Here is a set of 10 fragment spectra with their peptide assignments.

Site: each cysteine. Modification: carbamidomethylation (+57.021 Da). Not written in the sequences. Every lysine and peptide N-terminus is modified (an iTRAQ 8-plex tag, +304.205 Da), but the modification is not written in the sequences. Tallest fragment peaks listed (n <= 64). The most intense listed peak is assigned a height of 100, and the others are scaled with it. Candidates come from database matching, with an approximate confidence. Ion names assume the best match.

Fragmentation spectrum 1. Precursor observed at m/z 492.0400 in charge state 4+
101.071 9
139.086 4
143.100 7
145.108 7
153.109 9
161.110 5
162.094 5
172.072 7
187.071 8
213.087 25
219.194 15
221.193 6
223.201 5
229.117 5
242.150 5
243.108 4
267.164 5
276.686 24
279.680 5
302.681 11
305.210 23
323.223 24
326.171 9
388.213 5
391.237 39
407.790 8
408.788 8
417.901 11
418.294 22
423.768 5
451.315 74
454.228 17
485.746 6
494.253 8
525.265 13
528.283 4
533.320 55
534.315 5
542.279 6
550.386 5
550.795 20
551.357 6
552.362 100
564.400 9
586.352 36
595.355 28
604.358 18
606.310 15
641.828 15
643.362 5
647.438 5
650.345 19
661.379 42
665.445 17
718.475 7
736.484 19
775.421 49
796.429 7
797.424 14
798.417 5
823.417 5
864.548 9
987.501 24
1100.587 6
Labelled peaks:
451.32,y1
552.36,y2
276.69,y2++
665.45,y3
736.48,y4
864.55,y5
595.36,y8++
418.29,b1
533.32,b2
604.36,b3
661.38,b4
775.42,b5
987.50,b7
1100.59,b8
647.44,y3-H2O
718.48,y4-H2O
423.77,y5-H2O++
586.35,b3-H2O
643.36,b4-H2O
172.07,internal-GN
187.07,internal-DA
213.09,internal-PD
229.12,internal-DI
242.15,internal-IQ
243.11,internal-AGN
326.17,internal-PDI
454.23,internal-PDIQ
525.27,internal-PDIQA
101.07,imm. Q
305.21,tag ion
Suggested sequence: LDAGNPDIQALTK via the M+1 peak (99%)
Neutral mass: 1964.131 Da (M+1 peak)

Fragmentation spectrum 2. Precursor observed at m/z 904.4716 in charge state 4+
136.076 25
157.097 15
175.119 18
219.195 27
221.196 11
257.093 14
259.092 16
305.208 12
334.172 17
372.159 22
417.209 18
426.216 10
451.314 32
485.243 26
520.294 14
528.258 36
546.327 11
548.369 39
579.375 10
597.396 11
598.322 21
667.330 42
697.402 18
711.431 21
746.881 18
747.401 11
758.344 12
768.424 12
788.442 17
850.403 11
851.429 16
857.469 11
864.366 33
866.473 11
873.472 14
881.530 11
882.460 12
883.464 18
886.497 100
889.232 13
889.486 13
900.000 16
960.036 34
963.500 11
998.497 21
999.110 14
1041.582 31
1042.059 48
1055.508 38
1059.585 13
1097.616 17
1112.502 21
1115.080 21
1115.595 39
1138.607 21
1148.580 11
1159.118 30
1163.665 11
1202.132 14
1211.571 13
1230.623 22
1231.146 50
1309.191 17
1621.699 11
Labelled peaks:
175.12,y1
788.44,y10++
886.50,y12++
960.04,y13++
1041.58,y14++
1115.08,y15++
1202.13,y17++
1230.62,y18++
520.29,b2
667.33,b3
851.43,b5
998.50,b6
1055.51,b7
136.08,imm. Y
Suggested sequence: SQM[+15.9949]PSFGVGSSFYFPVTDEIKYFSLR via the M+1 peak (99%)
Neutral mass: 3613.857 Da (M+1 peak)

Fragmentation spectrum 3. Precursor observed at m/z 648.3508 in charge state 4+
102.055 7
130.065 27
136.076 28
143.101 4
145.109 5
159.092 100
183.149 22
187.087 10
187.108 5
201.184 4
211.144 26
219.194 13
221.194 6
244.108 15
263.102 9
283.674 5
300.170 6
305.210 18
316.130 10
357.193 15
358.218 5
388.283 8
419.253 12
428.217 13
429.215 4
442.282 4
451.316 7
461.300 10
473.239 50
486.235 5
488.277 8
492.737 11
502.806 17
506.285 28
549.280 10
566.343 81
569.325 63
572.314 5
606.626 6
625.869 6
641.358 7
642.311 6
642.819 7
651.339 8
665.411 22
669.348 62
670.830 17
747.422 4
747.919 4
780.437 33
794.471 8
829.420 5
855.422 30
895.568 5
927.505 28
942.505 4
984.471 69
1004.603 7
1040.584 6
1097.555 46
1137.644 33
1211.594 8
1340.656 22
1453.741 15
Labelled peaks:
566.34,y2
283.67,y2++
665.41,y3
780.44,y4
927.51,y5
1040.58,y6
1137.64,y7
569.33,y7++
625.87,y8++
747.42,y10++
419.25,b1
506.29,b2
669.35,b3
855.42,b4
984.47,b5
1097.56,b6
1340.66,b8
1453.74,b9
488.28,b2-H2O
651.34,b3-H2O
641.36,a3
183.15,internal-LP-CO
211.14,internal-LP
244.11,internal-WG
263.10,internal-FD
300.17,internal-LW
316.13,internal-WE
357.19,internal-LWG
429.22,internal-WEL
473.24,internal-PLFD
486.24,internal-ELWG
794.47,internal-FDVK
1004.60,internal-PLFDVK
102.06,imm. E
136.08,imm. Y
159.09,imm. W
305.21,tag ion
747.92,y10++ iso1
Suggested sequence: NSYWELWGLPLFDVKD (99%)
Error: +0.5 ppm | Neutral mass: 2589.374 Da

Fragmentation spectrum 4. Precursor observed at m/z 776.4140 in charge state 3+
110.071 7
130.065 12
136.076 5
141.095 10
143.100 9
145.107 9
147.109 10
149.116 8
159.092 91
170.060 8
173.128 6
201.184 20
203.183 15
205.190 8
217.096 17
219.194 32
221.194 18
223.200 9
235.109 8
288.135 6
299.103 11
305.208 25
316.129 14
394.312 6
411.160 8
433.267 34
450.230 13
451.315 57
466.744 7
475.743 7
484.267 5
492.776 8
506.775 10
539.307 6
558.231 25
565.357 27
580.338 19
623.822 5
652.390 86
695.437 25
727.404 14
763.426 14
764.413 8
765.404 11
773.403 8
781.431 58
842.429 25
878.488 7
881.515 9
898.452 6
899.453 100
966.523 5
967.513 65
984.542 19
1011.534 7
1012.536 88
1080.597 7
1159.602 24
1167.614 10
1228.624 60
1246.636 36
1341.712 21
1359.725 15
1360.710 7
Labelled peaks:
451.32,y1
565.36,y2
652.39,y3
781.43,y4
967.51,y5
1080.60,y6
1167.61,y7
433.27,b1
580.34,b2
727.40,b3
842.43,b4
899.45,b5
1012.54,b6
1159.60,b7
1246.64,b8
1359.73,b9
763.43,y4-H2O
764.41,y4-NH3
475.74,y5-NH3++
1228.62,b8-H2O
1341.71,b9-H2O
984.54,a6
217.10,internal-FS-H2O
235.11,internal-FS
288.14,internal-WE-CO
316.13,internal-WE
159.09,imm. W
Suggested sequence: QFFDGIFSIWESNK via the M+1 peak (99%)
Neutral mass: 2326.220 Da (M+1 peak)

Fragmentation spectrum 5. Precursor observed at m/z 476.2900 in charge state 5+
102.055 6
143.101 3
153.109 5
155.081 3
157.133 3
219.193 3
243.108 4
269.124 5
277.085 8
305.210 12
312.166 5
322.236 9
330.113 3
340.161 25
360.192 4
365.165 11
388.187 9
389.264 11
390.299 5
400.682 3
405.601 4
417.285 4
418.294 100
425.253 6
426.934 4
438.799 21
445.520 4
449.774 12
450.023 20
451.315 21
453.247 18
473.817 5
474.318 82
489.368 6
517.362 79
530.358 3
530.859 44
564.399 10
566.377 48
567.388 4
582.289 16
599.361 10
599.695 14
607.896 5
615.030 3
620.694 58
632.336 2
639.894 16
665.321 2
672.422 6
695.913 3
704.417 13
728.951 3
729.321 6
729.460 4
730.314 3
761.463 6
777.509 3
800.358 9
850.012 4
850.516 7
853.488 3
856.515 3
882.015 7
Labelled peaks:
389.26,y4++
438.80,y5++
474.32,y6++
530.86,y7++
566.38,y8++
639.89,y9++
426.93,y9+++
704.42,y10++
853.49,y14++
882.02,y15++
620.69,y16+++
418.29,b1
517.36,b2
856.52,b7
607.90,y9-CH4SO++
850.01,y15-CH4SO++
390.30,a1
489.37,a2
155.08,internal-PG
243.11,internal-GGGA
269.12,internal-PGGG
277.09,internal-EM[+15.9949]
340.16,internal-PGGGA
453.25,internal-PGGGAI
102.06,imm. E
305.21,tag ion
850.52,y15-CH4SO++ iso1
Suggested sequence: LVPGGGAIEM[+15.9949]ALAVGLKR via the M+1 peak (99%)
Neutral mass: 2376.414 Da (M+1 peak)

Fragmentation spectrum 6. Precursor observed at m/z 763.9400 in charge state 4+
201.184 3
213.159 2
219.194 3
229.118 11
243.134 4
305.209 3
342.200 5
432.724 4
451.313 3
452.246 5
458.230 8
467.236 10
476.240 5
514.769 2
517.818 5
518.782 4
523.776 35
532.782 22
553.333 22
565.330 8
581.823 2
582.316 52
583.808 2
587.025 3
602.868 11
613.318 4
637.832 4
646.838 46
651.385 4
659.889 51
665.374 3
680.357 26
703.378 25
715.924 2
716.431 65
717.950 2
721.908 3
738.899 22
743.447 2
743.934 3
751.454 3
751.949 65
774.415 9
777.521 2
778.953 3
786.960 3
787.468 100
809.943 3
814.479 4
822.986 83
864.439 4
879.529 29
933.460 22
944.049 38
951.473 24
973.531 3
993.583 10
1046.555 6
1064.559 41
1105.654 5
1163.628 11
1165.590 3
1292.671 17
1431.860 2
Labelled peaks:
451.31,y1
777.52,y4
517.82,y6++
1105.65,y7
553.33,y7++
602.87,y8++
659.89,y9++
1431.86,y10
716.43,y10++
751.95,y11++
787.47,y12++
822.99,y13++
879.53,y14++
944.05,y15++
993.58,y16++
452.25,b1
565.33,b2
680.36,b3
864.44,b5
951.47,b6
1064.56,b7
1163.63,b8
1292.67,b9
778.95,y12-NH3++
814.48,y13-NH3++
933.46,b6-H2O
1046.56,b7-H2O
213.16,internal-LV
229.12,internal-ID
243.13,internal-EL
342.20,internal-LVE
613.32,internal-PSSLVE
305.21,tag ion
Suggested sequence: M[+15.9949]IDPSSLVELAAALNVAQEVARK via the M+3 peak (99%)
Neutral mass: 3051.731 Da (M+3 peak)

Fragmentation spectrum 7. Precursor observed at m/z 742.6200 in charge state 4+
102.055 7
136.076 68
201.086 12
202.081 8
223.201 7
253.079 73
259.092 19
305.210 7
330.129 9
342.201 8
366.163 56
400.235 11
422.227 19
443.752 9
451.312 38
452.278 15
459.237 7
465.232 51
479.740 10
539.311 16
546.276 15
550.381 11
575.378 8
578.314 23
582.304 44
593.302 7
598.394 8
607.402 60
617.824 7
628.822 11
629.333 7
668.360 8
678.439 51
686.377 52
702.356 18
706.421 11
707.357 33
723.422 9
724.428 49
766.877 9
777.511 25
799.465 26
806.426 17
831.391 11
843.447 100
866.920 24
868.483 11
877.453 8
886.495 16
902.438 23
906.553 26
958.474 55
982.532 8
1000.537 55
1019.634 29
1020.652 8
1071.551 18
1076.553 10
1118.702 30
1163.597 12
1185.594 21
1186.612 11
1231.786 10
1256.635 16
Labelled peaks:
546.28,y4
843.45,y7
422.23,y7++
958.47,y8
479.74,y8++
1071.55,y9
1185.59,y10
593.30,y10++
1256.64,y11
628.82,y11++
702.36,y12++
766.88,y13++
831.39,y14++
866.92,y15++
902.44,y16++
452.28,b1
539.31,b2
686.38,b3
799.47,b4
886.50,b5
1000.54,b6
1163.60,b7
668.36,b3-H2O
868.48,b5-H2O
982.53,b6-H2O
201.09,internal-AE
202.08,internal-SN
259.09,internal-EE
330.13,internal-AEE
102.06,imm. E
136.08,imm. Y
305.21,tag ion
Suggested sequence: FSFLSNYAAEEFANIDPSLSHFR via the M+1 peak (99%)
Neutral mass: 2966.451 Da (M+1 peak)

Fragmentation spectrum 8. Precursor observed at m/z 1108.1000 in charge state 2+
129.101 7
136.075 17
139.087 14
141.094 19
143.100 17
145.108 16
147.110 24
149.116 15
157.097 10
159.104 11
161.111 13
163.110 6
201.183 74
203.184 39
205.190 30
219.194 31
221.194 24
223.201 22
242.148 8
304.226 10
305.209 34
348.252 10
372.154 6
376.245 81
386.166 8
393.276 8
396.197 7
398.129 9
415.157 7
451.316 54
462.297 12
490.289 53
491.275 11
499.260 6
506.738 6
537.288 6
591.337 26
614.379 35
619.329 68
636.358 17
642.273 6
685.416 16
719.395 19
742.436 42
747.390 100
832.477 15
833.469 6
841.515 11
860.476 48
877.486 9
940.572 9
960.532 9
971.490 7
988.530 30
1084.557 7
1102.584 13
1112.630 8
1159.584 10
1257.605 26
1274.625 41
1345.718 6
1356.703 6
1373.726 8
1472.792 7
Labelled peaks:
451.32,y1
614.38,y2
685.42,y3
742.44,y4
841.52,y5
940.57,y6
1112.63,y8
376.25,b1
490.29,b2
619.33,b3
747.39,b4
860.48,b5
988.53,b6
1102.58,b7
1159.58,b8
1274.63,b9
1084.56,b7-H2O
1257.61,b9-NH3
348.25,a1
462.30,a2
591.34,a3
719.40,a4
832.48,a5
960.53,a6
129.10,internal-VG-CO
157.10,internal-VG
242.15,internal-QL
386.17,internal-NGDV
415.16,internal-QNGD
136.08,imm. Y
305.21,tag ion
Suggested sequence: ANEQLQNGDVVGAYK via the M+1 peak (99%)
Neutral mass: 2214.185 Da (M+1 peak)

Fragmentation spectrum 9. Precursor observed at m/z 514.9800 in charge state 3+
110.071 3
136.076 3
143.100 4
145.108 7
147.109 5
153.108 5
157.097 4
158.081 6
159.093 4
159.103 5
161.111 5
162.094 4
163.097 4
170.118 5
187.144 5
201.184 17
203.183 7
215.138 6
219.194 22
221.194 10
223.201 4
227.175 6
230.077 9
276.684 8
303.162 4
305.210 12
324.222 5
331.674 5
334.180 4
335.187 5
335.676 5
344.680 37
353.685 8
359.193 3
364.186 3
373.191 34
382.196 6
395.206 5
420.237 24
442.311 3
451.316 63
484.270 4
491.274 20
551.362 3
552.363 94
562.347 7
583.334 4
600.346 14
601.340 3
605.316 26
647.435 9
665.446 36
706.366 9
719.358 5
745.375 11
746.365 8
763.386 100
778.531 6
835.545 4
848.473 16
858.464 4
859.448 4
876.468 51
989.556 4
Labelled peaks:
451.32,y1
552.36,y2
276.68,y2++
665.45,y3
778.53,y4
835.55,y5
420.24,b1
491.27,b2
605.32,b3
706.37,b4
763.39,b5
876.47,b6
989.56,b7
647.44,y3-H2O
324.22,y3-H2O++
745.38,b5-H2O
746.37,b5-NH3
858.46,b6-H2O
859.45,b6-NH3
848.47,a6
187.14,internal-LT-CO
215.14,internal-LT
227.18,internal-LL
305.21,tag ion
Suggested sequence: DANTGLLTK via the M+2 peak (99%)
Neutral mass: 1541.918 Da (M+2 peak)

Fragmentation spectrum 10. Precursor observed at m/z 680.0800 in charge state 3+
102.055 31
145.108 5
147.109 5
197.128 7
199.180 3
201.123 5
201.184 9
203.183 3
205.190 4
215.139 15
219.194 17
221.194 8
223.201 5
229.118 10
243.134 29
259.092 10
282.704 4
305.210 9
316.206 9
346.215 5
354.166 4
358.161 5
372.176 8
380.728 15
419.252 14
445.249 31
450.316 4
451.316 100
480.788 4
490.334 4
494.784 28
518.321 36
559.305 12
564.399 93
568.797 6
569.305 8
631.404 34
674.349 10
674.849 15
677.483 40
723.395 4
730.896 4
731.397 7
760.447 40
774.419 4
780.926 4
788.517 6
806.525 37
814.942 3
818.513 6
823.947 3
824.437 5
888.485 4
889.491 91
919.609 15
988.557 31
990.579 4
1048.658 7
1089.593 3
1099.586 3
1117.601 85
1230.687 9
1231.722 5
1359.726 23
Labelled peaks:
451.32,y1
564.40,y2
282.70,y2++
677.48,y3
806.53,y4
919.61,y5
1048.66,y6
419.25,b1
518.32,b2
631.40,b3
760.45,b4
889.49,b5
988.56,b6
1117.60,b7
1230.69,b8
1359.73,b9
788.52,y4-H2O
1099.59,b7-H2O
201.12,internal-EV-CO
215.14,internal-LE-CO
229.12,internal-EV
243.13,internal-LE
259.09,internal-EE
354.17,internal-LEE-H2O
358.16,internal-EEV
372.18,internal-LEE
102.06,imm. E
305.21,tag ion
Suggested sequence: NVLEEVEIEIIK via the M+2 peak (99%)
Neutral mass: 2037.218 Da (M+2 peak)

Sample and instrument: The sample was obtained from Phaeodactylum tricornutum. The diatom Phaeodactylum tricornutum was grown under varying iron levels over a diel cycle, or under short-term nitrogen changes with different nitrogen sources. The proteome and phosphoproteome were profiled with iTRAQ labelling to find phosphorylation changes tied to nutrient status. Digestion was done with trypsin. MS used: LTQ Orbitrap Velos.